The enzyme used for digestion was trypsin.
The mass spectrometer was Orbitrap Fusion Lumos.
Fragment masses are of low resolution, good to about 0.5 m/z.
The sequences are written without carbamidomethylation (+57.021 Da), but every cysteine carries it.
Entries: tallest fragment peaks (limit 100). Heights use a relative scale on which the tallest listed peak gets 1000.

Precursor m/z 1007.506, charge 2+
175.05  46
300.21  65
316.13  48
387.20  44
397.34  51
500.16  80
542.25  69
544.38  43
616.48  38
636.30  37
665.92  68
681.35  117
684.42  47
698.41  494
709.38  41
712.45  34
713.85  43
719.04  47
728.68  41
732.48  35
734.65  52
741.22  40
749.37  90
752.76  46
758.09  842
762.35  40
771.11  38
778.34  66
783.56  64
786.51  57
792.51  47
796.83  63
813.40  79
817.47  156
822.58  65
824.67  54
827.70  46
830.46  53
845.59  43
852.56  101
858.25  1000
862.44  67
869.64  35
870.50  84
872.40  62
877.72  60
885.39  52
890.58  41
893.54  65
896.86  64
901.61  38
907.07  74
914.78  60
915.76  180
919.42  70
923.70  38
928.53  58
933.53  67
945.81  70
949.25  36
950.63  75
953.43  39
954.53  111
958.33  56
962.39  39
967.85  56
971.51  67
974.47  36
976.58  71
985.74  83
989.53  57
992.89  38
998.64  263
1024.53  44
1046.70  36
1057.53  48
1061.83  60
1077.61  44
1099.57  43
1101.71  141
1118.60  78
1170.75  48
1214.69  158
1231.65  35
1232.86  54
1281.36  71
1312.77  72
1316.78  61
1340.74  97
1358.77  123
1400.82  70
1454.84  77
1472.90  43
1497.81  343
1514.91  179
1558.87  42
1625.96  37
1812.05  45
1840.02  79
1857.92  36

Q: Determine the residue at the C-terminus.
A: Arginine [R].

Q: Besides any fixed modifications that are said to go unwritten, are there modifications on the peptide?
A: No.

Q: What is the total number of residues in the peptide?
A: It contains 18 residues.

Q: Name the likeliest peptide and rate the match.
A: IADAEPSVLFTGDGFYRR
Estimated confidence: 99%

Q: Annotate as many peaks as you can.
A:
y15(2+): 858.25
y13(2+): 758.09
y5: 698.41
y13-NH3: 1497.81
precursor-H2O(2+): 998.64
y16(2+): 915.76
y13: 1514.91
y10-NH3: 1214.69
y9-NH3: 1101.71
y5-NH3: 681.35
y8-NH3: 954.53
y7-H2O: 852.56
y13-H2O(2+) or y13-NH3(2+): 749.37
y7: 870.50
b5: 500.16
y6: 813.40
b17: 1840.02
y9: 1118.60
y11-H2O: 1312.77
y12-NH3: 1400.82
y11(2+): 665.92
y8: 971.51
y14(2+): 822.58
b3: 300.21
b8: 783.56
b13: 1316.78
b7: 684.42
y1: 175.05
y8-H2O: 953.43
y10(2+): 616.48
y14-H2O: 1625.96
y10: 1231.65

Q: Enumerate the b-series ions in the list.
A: b3, b5, b7, b8, b13 and b17.

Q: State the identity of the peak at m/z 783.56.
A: m/z 783.56: b8, the first 8 residues (IADAEPSV), charge 1+.